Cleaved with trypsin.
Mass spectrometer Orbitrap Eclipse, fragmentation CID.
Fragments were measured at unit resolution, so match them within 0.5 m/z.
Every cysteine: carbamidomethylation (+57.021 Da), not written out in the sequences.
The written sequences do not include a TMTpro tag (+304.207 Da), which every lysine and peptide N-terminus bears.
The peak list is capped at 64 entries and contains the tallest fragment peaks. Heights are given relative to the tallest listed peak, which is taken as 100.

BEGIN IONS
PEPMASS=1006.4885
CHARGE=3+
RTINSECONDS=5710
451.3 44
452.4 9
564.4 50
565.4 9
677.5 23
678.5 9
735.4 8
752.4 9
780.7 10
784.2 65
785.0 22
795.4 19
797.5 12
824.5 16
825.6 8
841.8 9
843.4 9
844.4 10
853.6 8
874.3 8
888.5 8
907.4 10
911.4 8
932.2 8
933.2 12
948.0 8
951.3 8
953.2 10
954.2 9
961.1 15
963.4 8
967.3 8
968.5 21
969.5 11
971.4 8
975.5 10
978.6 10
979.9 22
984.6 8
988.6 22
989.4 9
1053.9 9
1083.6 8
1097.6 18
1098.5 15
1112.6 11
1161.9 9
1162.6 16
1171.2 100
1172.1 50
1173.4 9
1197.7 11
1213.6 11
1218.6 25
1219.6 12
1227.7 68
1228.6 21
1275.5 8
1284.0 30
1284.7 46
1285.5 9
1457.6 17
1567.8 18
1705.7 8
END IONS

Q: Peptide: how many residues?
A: The peptide has 20 residues.

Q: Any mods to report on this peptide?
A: The answer is yes: oxidation on M12.

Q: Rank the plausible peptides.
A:
1. GFDDNNDDFLTM[Oxidation]AECQFIIK (prob. 99%)

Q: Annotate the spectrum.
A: 451.3 (y1) | 564.4 (y2) | 677.5 (y3) | 824.5 (y4) | 1112.6 (y6) | 911.4 (y12++) | 968.5 (y13++) | 1197.7 (y17++) | 1457.6 (b10) | 1705.7 (b12) | 853.6 (b12++) | 953.2 (b14++) | 1097.6 (b16++) | 1171.2 (b17++) | 1227.7 (b18++) | 1284.0 (b19++) | 844.4 (b12-H2O++) | 1218.6 (b18-H2O++) | 452.4 (y1 isotope) | 565.4 (y2 isotope) | 678.5 (y3 isotope) | 825.6 (y4 isotope)